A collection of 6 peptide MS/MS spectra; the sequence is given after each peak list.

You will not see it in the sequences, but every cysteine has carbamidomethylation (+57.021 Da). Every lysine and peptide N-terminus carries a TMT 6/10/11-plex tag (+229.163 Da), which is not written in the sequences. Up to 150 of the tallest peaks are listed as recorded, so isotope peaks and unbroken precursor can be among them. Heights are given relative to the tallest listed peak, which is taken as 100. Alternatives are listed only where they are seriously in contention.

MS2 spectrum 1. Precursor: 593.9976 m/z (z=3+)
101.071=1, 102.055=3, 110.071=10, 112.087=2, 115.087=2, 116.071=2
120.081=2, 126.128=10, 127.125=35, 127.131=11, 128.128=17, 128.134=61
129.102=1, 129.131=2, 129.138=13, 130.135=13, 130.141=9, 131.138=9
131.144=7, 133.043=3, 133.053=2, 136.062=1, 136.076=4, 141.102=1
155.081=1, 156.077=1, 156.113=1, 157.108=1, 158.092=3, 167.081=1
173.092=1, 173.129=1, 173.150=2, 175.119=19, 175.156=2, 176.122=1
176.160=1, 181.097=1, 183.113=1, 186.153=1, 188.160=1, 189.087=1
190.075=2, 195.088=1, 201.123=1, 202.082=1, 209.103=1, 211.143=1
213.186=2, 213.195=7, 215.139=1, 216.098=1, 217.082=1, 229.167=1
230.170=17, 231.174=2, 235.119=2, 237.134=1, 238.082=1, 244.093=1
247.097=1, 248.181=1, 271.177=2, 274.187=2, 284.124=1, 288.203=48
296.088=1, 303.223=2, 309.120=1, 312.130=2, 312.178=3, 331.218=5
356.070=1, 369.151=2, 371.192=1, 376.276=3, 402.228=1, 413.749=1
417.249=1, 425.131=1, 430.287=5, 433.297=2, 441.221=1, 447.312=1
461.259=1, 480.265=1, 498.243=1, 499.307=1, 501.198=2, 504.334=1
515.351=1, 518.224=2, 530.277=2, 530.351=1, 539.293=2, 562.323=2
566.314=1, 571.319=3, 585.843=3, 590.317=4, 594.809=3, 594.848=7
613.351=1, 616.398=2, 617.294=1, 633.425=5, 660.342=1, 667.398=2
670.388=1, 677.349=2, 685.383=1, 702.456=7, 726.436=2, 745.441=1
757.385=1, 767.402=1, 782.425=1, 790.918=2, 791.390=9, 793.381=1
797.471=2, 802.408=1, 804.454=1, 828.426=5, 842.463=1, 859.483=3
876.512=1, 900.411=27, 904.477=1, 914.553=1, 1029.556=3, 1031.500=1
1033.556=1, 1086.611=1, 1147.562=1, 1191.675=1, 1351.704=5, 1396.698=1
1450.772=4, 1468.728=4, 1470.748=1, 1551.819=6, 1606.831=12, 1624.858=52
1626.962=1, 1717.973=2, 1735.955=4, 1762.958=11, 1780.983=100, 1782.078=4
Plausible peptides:
- TVCSNINETKR	90%
PTMs: only the fixed ones
Formula: C68[13C]8H132N20[15N]2O24S
Calculated mass: 1778.9715 Da
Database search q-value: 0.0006
Organism: Homo sapiens
Order not fixed by the main ion series: N7-E8, T9-K10
Ion assignments:
102.06: immonium E
112.09: immonium R-NH3
126.13: reporter ion
127.13: reporter ion
127.13: reporter ion
128.13: reporter ion
128.13: reporter ion
129.13: reporter ion
129.14: reporter ion
130.14: reporter ion
130.14: reporter ion
131.14: reporter ion
131.14: reporter ion
133.04: immonium C(cam)
157.11: y1-H2O
158.09: y1-NH3
175.12: y1
176.12: y1 13C
230.17: whole tag
231.17: whole tag 13C
303.22: a1
331.22: b1
430.29: b2
515.35: y2-NH3
562.32: a3
590.32: b3
616.40: y3-NH3
633.43: y3
677.35: b4
745.44: y4-NH3
791.39: b5
859.48: y5-NH3
876.51: y5
904.48: b6
1086.61: y7-NH3
1147.56: b8

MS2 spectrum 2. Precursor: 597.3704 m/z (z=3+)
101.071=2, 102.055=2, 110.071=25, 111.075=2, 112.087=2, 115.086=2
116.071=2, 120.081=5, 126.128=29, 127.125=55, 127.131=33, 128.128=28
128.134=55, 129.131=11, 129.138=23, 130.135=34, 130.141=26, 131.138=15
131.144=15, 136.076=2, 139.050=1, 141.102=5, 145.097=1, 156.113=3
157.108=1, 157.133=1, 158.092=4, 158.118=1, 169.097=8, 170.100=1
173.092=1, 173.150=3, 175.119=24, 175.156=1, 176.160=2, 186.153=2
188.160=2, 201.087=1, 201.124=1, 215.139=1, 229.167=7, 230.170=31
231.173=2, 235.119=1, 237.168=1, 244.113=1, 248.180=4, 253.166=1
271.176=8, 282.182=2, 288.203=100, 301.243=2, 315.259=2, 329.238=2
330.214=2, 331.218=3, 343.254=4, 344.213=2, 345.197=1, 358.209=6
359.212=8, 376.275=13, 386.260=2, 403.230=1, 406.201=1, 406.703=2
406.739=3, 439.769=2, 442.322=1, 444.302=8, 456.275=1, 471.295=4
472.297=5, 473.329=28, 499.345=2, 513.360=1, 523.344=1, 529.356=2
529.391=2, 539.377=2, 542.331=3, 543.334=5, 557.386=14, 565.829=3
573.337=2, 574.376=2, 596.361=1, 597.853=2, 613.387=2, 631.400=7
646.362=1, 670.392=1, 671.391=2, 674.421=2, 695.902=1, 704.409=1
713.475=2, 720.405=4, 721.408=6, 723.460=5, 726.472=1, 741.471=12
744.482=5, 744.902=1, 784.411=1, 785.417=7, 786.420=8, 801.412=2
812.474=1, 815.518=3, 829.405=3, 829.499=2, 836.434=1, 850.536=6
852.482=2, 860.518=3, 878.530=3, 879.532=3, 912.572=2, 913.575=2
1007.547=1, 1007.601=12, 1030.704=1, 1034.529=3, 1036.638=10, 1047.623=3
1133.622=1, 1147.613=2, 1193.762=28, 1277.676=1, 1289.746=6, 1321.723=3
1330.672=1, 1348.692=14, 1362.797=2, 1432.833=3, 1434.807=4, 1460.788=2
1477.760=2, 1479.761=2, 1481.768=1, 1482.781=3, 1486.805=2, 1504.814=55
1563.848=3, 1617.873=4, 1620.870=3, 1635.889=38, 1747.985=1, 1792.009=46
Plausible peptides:
- ITLPSHPALGTPK	99%
PTMs: only the fixed ones
Formula: C77[13C]8H142N18[15N]2O21
Calculated mass: 1789.0867 Da
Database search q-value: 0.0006
Organism: Homo sapiens
Order not fixed by the main ion series: P4-S5
Ion assignments:
110.07: immonium H
111.08: immonium H 13C
126.13: reporter ion
127.13: reporter ion
127.13: reporter ion
128.13: reporter ion
128.13: reporter ion
129.13: reporter ion
129.14: reporter ion
130.14: reporter ion
130.14: reporter ion
131.14: reporter ion
131.14: reporter ion
230.17: whole tag
231.17: whole tag 13C
237.17: y2++
315.26: a1
343.25: b1
376.28: y1
439.77: b6++
444.30: b2
473.33: y2
529.39: a3
539.38: b3-H2O
557.39: b3
574.38: y3
613.39: y4-H2O
631.40: y4
713.48: a5
723.46: b5-H2O
726.47: y5-H2O
741.47: b5
744.48: y5
815.52: y6
850.54: a6
860.52: b6-H2O
878.53: b6
879.53: b6 13C
912.57: y7
913.58: y7 13C

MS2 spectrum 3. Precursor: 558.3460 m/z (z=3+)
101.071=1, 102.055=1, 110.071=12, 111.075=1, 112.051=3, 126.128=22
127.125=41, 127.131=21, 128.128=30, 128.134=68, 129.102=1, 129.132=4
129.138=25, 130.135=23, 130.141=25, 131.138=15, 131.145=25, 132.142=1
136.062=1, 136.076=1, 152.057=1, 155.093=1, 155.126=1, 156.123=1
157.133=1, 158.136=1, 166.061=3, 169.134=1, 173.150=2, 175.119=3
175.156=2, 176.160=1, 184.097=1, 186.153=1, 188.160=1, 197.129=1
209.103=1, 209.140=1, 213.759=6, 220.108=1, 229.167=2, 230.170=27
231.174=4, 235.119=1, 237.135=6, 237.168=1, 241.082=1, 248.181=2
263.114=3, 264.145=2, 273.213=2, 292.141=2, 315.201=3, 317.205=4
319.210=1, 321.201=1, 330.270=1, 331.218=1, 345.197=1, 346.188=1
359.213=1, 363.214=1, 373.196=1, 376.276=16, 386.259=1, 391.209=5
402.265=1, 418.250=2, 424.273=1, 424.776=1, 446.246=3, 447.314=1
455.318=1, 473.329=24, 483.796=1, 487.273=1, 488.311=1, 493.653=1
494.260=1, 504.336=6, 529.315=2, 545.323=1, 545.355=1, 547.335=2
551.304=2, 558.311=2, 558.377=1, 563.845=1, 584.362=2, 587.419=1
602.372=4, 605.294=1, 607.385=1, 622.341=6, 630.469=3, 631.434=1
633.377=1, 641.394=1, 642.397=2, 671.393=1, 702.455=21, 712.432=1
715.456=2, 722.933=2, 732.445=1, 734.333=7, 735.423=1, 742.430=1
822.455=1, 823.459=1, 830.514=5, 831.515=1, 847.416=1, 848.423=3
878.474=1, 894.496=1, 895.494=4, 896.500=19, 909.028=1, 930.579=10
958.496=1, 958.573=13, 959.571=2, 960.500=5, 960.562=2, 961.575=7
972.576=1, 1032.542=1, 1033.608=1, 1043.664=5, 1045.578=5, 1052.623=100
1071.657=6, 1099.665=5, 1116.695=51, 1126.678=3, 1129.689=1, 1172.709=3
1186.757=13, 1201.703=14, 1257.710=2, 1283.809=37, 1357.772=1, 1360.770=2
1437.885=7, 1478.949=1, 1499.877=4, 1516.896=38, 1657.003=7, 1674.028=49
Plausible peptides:
- KDQQLEPK	90%
PTMs: only the fixed ones
Formula: C66[13C]12H132N15[15N]3O21
Calculated mass: 1672.0128 Da
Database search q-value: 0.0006
Organism: Homo sapiens
Order not fixed by the main ion series: K1-D2
Ion assignments:
101.07: immonium Q
102.06: immonium E
126.13: reporter ion
127.13: reporter ion
127.13: reporter ion
128.13: reporter ion
128.13: reporter ion
129.13: reporter ion
129.14: reporter ion
130.14: reporter ion
130.14: reporter ion
131.14: reporter ion
131.15: reporter ion
132.14: reporter ion 13C
230.17: whole tag
231.17: whole tag 13C
237.17: y2++
376.28: y1
455.32: y2-H2O
473.33: y2
584.36: y3-H2O
602.37: y3
702.46: b2
715.46: y4
830.51: b3
831.52: b3 13C
930.58: a4
958.57: b4
959.57: b4 13C
1043.66: a5
1071.66: b5

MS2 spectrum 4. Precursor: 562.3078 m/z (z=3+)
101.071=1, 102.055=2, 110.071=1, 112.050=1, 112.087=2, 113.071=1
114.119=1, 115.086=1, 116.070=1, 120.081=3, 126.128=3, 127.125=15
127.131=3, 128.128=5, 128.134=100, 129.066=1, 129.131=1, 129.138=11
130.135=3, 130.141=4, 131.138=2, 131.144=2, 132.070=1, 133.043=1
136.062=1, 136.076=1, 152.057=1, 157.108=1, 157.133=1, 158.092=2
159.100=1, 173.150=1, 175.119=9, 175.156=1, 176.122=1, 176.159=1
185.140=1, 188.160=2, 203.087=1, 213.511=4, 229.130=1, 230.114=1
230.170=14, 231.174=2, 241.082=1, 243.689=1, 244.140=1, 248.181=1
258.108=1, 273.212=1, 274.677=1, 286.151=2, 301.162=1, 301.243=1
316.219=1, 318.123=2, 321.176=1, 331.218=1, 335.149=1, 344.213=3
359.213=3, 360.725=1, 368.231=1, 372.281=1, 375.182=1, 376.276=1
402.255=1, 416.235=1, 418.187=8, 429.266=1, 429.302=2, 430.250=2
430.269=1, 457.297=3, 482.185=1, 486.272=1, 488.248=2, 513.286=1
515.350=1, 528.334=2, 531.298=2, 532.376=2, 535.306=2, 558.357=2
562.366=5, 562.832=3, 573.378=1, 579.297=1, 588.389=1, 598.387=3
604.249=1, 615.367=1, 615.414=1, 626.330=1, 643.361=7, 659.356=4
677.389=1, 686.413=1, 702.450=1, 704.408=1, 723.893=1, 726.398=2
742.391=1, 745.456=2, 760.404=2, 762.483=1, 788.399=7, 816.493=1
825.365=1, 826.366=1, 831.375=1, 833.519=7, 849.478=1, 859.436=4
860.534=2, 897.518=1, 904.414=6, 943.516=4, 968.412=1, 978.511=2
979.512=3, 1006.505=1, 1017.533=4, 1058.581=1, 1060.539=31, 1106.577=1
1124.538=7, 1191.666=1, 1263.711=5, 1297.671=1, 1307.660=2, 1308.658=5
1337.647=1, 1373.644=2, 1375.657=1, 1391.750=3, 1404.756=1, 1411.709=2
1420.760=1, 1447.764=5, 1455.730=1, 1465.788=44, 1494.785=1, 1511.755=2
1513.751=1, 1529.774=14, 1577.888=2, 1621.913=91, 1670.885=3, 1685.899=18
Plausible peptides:
- EATQEAFM(ox)KR	90%
PTMs: oxidation on M8
Formula: C67[13C]8H123N17[15N]2O22S
Calculated mass: 1683.9020 Da
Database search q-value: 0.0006
Organism: Homo sapiens
Order not fixed by the main ion series: none
Ion assignments:
101.07: immonium Q
102.06: immonium E
112.09: immonium R-NH3
120.08: immonium F
126.13: reporter ion
127.13: reporter ion
127.13: reporter ion
128.13: reporter ion
128.13: reporter ion
129.13: reporter ion
129.14: reporter ion
130.14: reporter ion
130.14: reporter ion
131.14: reporter ion
131.14: reporter ion
157.11: y1-H2O
158.09: y1-NH3
175.12: y1
176.12: y1 13C
230.17: whole tag
231.17: whole tag 13C
331.22: a1
359.21: b1
402.26: a2
430.25: b2
513.29: b3-H2O
515.35: y2-NH3
531.30: b3
532.38: y2
615.41: y3-CH4SO
659.36: b4
760.40: a5
762.48: y4-CH4SO
788.40: b5
833.52: y5-CH4SO
859.44: b6
897.52: y5
978.51: a7
1006.51: b7
1191.67: y8-CH4SO

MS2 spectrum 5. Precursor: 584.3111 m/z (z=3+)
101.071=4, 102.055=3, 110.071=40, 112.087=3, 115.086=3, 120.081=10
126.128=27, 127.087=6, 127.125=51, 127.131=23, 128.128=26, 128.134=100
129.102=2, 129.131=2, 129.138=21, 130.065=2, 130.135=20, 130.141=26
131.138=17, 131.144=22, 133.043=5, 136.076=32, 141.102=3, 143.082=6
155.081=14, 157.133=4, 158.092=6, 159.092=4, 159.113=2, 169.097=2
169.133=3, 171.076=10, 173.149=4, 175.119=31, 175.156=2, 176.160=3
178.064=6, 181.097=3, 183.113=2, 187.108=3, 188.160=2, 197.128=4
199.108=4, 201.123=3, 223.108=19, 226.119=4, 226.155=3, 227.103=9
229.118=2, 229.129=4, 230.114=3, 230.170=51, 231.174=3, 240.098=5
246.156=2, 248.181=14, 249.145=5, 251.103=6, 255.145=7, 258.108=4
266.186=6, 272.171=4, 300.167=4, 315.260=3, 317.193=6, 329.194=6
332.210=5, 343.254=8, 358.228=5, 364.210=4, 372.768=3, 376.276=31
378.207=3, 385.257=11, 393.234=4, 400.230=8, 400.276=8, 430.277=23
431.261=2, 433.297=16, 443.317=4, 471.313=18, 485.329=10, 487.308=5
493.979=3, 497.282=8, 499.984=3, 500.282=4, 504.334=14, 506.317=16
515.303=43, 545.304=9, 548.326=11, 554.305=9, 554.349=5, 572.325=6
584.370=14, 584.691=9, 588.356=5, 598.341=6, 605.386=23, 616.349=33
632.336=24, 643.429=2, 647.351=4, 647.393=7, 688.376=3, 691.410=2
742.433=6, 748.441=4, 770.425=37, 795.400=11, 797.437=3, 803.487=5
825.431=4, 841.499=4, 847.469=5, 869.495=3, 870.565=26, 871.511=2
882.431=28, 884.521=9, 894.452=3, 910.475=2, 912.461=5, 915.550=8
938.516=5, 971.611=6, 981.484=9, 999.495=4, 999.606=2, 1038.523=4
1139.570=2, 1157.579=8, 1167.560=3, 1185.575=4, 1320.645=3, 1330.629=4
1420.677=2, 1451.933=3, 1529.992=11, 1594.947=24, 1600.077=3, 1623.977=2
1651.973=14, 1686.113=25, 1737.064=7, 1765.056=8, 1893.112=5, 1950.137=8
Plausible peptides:
- LGDTPGVSYSDIAAR	99%
PTMs: only the fixed ones
Formula: C73[13C]4H124N19[15N]O26
Calculated mass: 1749.9100 Da
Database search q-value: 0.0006
Organism: Homo sapiens
Order not fixed by the main ion series: none
Ion assignments:
112.09: immonium R-NH3
126.13: reporter ion
127.13: reporter ion
127.13: reporter ion
128.13: reporter ion
128.13: reporter ion
129.13: reporter ion
129.14: reporter ion
130.14: reporter ion
130.14: reporter ion
131.14: reporter ion
131.14: reporter ion
136.08: immonium Y
158.09: y1-NH3
175.12: y1
229.13: y2-NH3
230.17: whole tag
231.17: whole tag 13C
246.16: y2
300.17: y3-NH3
315.26: a1
317.19: y3
343.25: b1
400.28: b2
430.28: y4
487.31: a3
515.30: b3
545.30: y5
588.36: a4
598.34: b4-H2O
616.35: b4
632.34: y6
742.43: a6
770.43: b6
795.40: y7
841.50: a7
869.50: b7
882.43: y8
938.52: b8-H2O
1038.52: y10

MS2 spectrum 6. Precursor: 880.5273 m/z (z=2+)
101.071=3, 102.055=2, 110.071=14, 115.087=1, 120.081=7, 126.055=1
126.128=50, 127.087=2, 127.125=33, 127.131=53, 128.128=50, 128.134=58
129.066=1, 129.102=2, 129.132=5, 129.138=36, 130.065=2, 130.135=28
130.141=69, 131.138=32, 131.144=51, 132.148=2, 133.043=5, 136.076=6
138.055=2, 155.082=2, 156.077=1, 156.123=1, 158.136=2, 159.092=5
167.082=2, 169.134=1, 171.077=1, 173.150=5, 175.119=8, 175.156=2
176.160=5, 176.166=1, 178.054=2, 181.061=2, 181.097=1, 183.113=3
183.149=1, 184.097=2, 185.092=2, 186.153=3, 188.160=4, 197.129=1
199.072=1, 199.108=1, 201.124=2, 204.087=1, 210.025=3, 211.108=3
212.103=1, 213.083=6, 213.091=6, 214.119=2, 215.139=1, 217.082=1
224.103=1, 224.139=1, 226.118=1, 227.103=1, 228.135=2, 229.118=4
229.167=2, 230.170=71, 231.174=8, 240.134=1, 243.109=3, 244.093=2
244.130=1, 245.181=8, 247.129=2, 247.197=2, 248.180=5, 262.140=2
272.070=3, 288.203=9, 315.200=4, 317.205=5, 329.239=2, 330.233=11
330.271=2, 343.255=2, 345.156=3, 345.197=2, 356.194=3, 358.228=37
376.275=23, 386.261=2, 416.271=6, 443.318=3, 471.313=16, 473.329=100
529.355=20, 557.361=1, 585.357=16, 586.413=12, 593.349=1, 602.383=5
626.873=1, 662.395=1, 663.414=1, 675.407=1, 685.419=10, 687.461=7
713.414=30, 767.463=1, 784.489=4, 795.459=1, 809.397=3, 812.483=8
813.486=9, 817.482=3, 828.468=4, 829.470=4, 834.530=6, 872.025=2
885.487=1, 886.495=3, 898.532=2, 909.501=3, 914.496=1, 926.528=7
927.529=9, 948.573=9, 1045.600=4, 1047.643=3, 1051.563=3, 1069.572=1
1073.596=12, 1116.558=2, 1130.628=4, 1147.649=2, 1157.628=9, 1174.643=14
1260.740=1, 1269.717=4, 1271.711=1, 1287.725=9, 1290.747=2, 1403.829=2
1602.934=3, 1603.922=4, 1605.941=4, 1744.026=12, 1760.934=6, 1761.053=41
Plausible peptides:
- QLNQVNFTLPK	99%
PTMs: only the fixed ones
Formula: C75[13C]8H136N18[15N]2O21
Calculated mass: 1759.0398 Da
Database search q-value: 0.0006
Organism: Homo sapiens
Order not fixed by the main ion series: none
Ion assignments:
101.07: immonium Q
120.08: immonium F
126.13: reporter ion
127.13: reporter ion
127.13: reporter ion
128.13: reporter ion
128.13: reporter ion
129.13: reporter ion
129.14: reporter ion
130.14: reporter ion
130.14: reporter ion
131.14: reporter ion
131.14: reporter ion
132.15: reporter ion 13C
197.13: internal TL-H2O
214.12: internal VN
215.14: internal TL
228.14: internal LN
230.17: whole tag
231.17: whole tag 13C
243.11: internal NQ
330.23: a1
356.19: internal LNQ
358.23: b1
376.28: y1
443.32: a2
471.31: b2
473.33: y2
557.36: a3
585.36: b3
586.41: y3
685.42: a4
687.46: y4
713.41: b4
784.49: a5
795.46: b5-NH3
812.48: b5
834.53: y5
898.53: a6
909.50: b6-NH3
926.53: b6
948.57: y6
1045.60: a7
1047.64: y7
1073.60: b7
1174.64: b8
1269.72: b9-H2O
1287.73: b9

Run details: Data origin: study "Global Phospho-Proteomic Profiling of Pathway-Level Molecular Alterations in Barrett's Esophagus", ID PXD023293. Sample: Homo sapiens. The protease here was trypsin. Instrument for these spectra: Q Exactive HF-X. The peak lists were processed by MaxQuant, which moves fragments of known charge to their 1+ m/z.